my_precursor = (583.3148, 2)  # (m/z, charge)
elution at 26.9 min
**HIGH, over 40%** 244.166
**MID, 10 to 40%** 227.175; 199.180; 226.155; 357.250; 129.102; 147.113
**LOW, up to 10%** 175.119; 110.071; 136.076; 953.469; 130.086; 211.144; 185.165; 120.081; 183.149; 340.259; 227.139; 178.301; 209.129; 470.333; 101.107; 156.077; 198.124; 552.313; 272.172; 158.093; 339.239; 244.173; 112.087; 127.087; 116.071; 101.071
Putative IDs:
  LVSAQDTIYR, 0.90
Formula: C51H84N14O17; Calculated mass: 1164.6139 Da; Precursor error: +1.0 ppm; Share of listed intensity explained: 7%; Observed mass: 1164.615 Da; Order taken from the database: L1-V2, S3-D6, T7-Y9
Annotated peaks: {"175.119": "y1", "136.076": "imm(Y)", "953.469": "y8", "185.165": "a2", "552.313": "y4", "158.093": "y1-NH3", "112.087": "imm(R-NH3)", "101.071": "imm(Q)"}

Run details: Derived from Scylla paramamosain. Proteolysis: trypsin. Setup: Orbitrap Fusion Lumos, HCD.